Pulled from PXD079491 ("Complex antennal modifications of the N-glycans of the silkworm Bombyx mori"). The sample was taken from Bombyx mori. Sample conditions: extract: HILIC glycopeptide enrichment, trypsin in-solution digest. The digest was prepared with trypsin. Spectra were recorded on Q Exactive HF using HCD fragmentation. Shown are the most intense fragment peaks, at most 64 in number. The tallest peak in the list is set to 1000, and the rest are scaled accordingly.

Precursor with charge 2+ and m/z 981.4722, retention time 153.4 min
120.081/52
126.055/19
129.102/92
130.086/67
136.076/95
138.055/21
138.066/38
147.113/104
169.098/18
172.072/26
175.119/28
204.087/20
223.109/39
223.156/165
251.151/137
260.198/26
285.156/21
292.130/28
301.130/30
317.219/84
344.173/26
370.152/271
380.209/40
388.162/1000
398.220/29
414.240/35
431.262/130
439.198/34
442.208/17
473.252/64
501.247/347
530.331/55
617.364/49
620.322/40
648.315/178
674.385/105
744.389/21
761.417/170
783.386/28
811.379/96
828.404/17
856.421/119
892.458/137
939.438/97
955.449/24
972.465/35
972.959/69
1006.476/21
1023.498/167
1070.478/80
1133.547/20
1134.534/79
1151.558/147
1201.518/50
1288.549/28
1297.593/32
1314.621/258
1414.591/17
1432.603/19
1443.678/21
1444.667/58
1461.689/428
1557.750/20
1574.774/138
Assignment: SYHIFYQMMSGSVNGLK
Confidence: 99%
Modifications: none
Calculated mass: 1960.9175 Da
Precursor mass error: +6.3 ppm
Intensity explained: 95%
Observed mass: 1960.930 Da
Residues the ladder does not order: S1-Y2
Annotated peaks:
120.081/52 (immonium F)
126.055/19 (none)
129.102/92 (y1-H2O+)
130.086/67 (y1-NH3+)
136.076/95 (immonium Y)
138.055/21 (none)
138.066/38 (none)
147.113/104 (y1+)
169.098/18 (none)
172.072/26 (internal-NG)
175.119/28 (none)
204.087/20 (none)
223.109/39 (a2+)
223.156/165 (internal-HI-CO)
251.151/137 (internal-HI)
260.198/26 (y2+)
285.156/21 (internal-NGL)
292.130/28 (internal-YQ)
301.130/30 (internal-YH)
317.219/84 (y3+)
344.173/26 (none)
370.152/271 (b3-H2O+)
380.209/40 (none)
388.162/1000 (b3+)
398.220/29 (internal-HIF)
414.240/35 (y4-NH3+)
431.262/130 (y4+)
439.198/34 (internal-FYQ)
442.208/17 (none)
473.252/64 (a4+)
501.247/347 (b4+)
530.331/55 (y5+)
617.364/49 (y6+)
620.322/40 (a5+)
648.315/178 (b5+)
674.385/105 (y7+)
744.389/21 (y8-NH3+)
761.417/170 (y8+)
783.386/28 (a6+)
811.379/96 (b6+)
828.404/17 (none)
856.421/119 (y15++)
892.458/137 (y9+)
939.438/97 (b7+)
955.449/24 (none)
972.465/35 (precursor-H2O++)
972.959/69 (precursor-NH3++)
1006.476/21 (y10-NH3+)
1023.498/167 (y10+)
1070.478/80 (b8+)
1133.547/20 (y11-H2O+)
1134.534/79 (y11-NH3+)
1151.558/147 (y11+)
1201.518/50 (b9+)
1288.549/28 (b10+)
1297.593/32 (y12-NH3+)
1314.621/258 (y12+)
1414.591/17 (b12-H2O+)
1432.603/19 (b12+)
1443.678/21 (y13-H2O+)
1444.667/58 (y13-NH3+)
1461.689/428 (y13+)
1557.750/20 (y14-NH3+)
1574.774/138 (y14+)